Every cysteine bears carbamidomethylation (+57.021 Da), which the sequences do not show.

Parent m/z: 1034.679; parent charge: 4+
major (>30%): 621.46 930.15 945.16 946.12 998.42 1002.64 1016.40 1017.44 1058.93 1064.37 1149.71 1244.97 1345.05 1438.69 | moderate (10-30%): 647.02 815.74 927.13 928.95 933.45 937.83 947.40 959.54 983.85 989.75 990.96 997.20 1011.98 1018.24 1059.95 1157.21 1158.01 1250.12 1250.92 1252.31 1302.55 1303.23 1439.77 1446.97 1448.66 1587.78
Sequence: QTSSPGMPSYLISCHN[Deamidated]CGHCSDLSGCPQAPSNPGGDSSK, probability 0.40; or QTSSPGMPSYLISCHNCGHCSDLSGCPQAPSN[Deamidated]PGGDSSK, probability 0.15; or Q[Deamidated]TSSPGMPSYLISCHNCGHCSDLSGCPQAPSNPGGDSSK, probability 0.10; or QTSSPGMPSYLISCHNCGHCSDLSGCPQ[Deamidated]APSNPGGDSSK, probability 0.05
Ions assigned (best match): 1149.71 (b11 or y32^3), 945.16 (y10), 1016.40 (y11), 1058.93 (b19^2), 621.46 (y13^2), 998.42 (b27^3 or y11-H2O), 1244.97 (y35^3), 946.12 (y10 13C), 1064.37 (b29^3), 989.75 (b18^2), 647.02 (y7)

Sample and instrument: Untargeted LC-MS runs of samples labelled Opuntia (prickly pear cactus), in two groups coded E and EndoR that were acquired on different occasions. The digestion used trypsin. Tandem mass spectra were obtained by CID. Low-resolution MS/MS; allow 0.5 m/z on fragment masses.